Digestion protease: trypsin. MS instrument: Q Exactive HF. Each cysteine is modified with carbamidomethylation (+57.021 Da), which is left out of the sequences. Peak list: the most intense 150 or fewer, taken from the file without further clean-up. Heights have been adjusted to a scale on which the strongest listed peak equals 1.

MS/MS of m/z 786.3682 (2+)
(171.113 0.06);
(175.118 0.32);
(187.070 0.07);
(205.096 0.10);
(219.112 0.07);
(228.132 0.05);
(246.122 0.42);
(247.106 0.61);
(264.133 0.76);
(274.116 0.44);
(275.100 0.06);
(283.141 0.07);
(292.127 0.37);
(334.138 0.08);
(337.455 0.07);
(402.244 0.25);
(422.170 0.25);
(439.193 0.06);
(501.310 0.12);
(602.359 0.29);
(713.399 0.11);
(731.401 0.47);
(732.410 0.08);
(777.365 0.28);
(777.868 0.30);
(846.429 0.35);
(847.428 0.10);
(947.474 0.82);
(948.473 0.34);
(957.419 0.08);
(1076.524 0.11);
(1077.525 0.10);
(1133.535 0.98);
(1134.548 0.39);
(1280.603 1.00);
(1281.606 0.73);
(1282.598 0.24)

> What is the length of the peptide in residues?
Length: 13 residues.

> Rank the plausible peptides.
* QYFGETDETVNLR, 99%

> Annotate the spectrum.
1280.603 y11
1133.535 y10
947.474 y8
264.133 a2
1281.606 y11 isotope
731.401 y6
274.116 b2-H2O
292.127 b2
846.429 y7
948.473 y8 isotope
175.118 y1
777.868 prec-H2O^2 isotope
602.359 y5
777.365 prec-H2O^2
422.170 b3-NH3
402.244 y3
501.310 y4
1076.524 y9
847.428 y7 isotope
205.096 internal-FG
1077.525 y9 isotope
732.410 y6 isotope
334.138 internal-FGE
187.070 internal-GE
275.100 b2-NH3
439.193 b3
228.132 internal-NL

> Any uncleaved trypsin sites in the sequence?
The peptide contains none.

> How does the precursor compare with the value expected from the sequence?
The calculated m/z equals 786.3705; accordingly, the error equals -2.9 ppm.

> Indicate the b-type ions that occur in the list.
b2 and b3.

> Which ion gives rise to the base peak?
mz=1280.603; ion=y11; description=the last 11 residues (FGETDETVNLR), charge 1+